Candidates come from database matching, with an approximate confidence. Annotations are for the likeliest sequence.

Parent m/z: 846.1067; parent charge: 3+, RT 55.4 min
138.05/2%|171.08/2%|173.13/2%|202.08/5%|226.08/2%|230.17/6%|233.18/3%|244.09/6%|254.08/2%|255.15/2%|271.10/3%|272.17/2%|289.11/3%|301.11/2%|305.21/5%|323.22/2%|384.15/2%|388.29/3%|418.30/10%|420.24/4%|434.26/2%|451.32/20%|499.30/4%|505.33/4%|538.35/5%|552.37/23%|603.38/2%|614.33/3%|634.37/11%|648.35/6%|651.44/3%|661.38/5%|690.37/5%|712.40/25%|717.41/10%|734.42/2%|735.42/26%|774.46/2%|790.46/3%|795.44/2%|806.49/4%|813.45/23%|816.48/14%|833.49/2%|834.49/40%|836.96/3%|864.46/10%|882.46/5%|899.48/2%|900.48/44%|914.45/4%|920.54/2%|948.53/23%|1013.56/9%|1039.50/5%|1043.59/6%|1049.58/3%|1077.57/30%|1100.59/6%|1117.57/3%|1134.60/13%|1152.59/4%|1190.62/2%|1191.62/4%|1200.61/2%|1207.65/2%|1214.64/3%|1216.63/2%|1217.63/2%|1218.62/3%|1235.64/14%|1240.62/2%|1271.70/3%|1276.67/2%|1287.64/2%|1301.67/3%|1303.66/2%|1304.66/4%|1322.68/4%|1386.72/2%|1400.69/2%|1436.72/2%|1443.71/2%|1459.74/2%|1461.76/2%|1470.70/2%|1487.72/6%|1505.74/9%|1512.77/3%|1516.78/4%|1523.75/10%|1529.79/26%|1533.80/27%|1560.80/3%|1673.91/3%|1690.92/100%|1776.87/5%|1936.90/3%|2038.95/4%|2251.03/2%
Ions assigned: y1 +K(tmtpro) = 451.32, y2 +T = 552.37, y3 +C(cam) = 712.40, y4 +T = 813.45, y5 +S = 900.48, y6 +L = 1013.56, y7 +S = 1100.59, y8 +N = 1214.64, y9 +S = 1301.67, y11 +GT = 1459.74, b1 +(tmtpro)-L = 418.30, b2 +S = 505.33, b3 +E = 634.37, b4 +T = 735.42, b5 +V = 834.49, b6 +N = 948.53, b7 +E = 1077.57, b8 +G = 1134.60, b9 +T = 1235.64, b10 +S = 1322.68, b11 +N = 1436.72, b12 +S = 1523.75, y4-H2O = 795.44, y5-H2O = 882.46, b4-H2O = 717.41, b5-H2O = 816.48, b8-NH3 = 1117.57, b9-H2O = 1217.63, b9-NH3 = 1218.62, b10-H2O = 1304.66, b12-H2O = 1505.74, a5 = 806.49, a6 = 920.54, a7 = 1049.58, a9 = 1207.65, internal SN = 202.08, internal NE-H2O = 226.08, internal NE = 244.09, internal SNS-H2O = 271.10, internal SNS = 289.11, internal NEG = 301.11, cleaved tag = 305.21
Proposed peptides: {"(tmtpro)-LSETVNEGTSNSLSTC(cam)TK(tmtpro)": "firm, 99%"}
Elemental formula: C92[13C]14H180N24[15N]4O40S | Error: -0.0 ppm | Matched intensity: 57% | Backbone bonds with an ion: 17 of 17 | Source protein: Ankyrin repeat domain-containing protein 17 (Ankrd17, A0A8I6AAR9) | Residues: 1685-1702 | Taxon: Rattus norvegicus | Measured neutral mass: 2535.298 Da

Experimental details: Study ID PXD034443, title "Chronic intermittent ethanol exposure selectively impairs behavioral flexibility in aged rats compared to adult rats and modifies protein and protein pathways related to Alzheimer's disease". Organism: Rattus norvegicus. The sample: material: hippocampus; time: young adult (8 weeks old at start); tmt mix: ethanol gavage and water gavage rats; fraction: 23. Cleavage enzyme: trypsin. Measured on Q Exactive HF.